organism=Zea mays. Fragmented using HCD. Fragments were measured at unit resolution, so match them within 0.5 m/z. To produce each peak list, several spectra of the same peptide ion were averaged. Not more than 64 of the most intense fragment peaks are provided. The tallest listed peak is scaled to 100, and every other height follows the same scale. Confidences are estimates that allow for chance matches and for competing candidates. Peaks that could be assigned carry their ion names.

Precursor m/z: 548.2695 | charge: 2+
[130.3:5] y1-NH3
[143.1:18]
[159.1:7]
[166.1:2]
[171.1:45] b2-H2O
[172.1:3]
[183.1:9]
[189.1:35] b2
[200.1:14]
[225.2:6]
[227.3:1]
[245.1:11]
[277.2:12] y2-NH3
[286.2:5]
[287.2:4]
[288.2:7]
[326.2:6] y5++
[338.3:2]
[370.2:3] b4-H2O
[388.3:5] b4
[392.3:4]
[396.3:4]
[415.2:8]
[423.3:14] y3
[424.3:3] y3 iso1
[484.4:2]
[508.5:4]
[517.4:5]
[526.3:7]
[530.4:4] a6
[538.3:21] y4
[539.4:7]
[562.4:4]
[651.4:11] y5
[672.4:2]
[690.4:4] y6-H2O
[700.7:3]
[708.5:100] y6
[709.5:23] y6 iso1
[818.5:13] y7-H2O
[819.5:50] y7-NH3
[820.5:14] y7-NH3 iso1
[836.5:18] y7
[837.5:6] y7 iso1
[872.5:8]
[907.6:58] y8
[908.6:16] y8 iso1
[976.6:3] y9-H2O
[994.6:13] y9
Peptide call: TSAQGLDEFK (almost certain)
Elemental formula: C47H74N12O18; Intensity explained: 77%; Bonds covered: 7 of 9